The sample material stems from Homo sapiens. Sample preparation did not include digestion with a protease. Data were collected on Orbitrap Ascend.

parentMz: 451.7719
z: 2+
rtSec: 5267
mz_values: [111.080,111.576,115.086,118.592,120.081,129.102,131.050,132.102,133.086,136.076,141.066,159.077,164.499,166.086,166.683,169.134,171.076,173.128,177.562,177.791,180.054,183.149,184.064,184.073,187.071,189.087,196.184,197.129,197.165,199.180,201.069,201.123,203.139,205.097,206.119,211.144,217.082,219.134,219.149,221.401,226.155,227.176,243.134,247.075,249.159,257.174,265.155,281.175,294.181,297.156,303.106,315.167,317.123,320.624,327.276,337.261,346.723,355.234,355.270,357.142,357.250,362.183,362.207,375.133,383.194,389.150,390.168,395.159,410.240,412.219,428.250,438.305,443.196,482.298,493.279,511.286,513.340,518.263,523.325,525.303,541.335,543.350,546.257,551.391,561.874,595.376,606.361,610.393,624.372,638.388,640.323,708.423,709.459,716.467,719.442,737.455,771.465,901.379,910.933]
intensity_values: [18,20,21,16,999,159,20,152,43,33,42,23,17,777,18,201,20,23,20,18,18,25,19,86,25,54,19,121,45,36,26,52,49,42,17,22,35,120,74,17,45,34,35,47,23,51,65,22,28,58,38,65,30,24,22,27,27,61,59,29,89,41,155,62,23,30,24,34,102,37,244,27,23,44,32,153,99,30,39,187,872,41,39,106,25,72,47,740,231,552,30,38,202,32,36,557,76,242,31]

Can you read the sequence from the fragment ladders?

The precursor appears at m/z 451.7719 with charge 2+; its neutral mass is 901.529 Da.

Series: y; read from: C-terminus; start: water plus a proton (19.018):
y1 166.086: +147.068 = F
y2 265.155: +99.069 = V
y3 362.207: +97.052 = P
y 716.467: +354.260 = an open gap
Last y -> MH+ (whole peptide): 186.07 = a gap (could be W, or A + D, or E + G, in either order)

b series, read from the N-terminus, beginning at a proton (1.007):
b 187.071: +186.064 = a gap (could be W, or A + D, or E + G, in either order)
b 315.167: +128.096 = K
b 428.250: +113.083 = L/I
b 541.335: +113.085 = L/I
b 638.388: +97.053 = P
b 737.455: +99.067 = V
(MH+ - H2O) less the final b ion: 147.07 = F

Together the steps give (186.064 Da)KLLPVF, with each open stretch written as its mass. L = Leu or Ile.

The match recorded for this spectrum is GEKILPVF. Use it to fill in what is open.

GE accounts for the 186.064 gap (calc. 186.064).
Total: 901.527 Da calculated, 901.529 Da from the precursor.

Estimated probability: 0.99
Fragment annotation: 120.081 immonium F, 159.077 a2, 166.086 y1, 169.134 internal-PV-CO, 183.149 internal-LP-CO, 187.071 b2, 197.129 internal-PV, 199.180 internal-IL-CO, 211.144 internal-LP, 227.176 internal-IL, 265.155 y2, 297.156 b3-H2O, 315.167 b3, 355.270 internal-KIL, 362.207 y3, 410.240 b4-H2O, 428.250 b4, 513.340 a5, 523.325 b5-H2O, 541.335 b5, 610.393 a6, 638.388 b6, 709.459 a7, 716.467 y6, 719.442 b7-H2O, 737.455 b7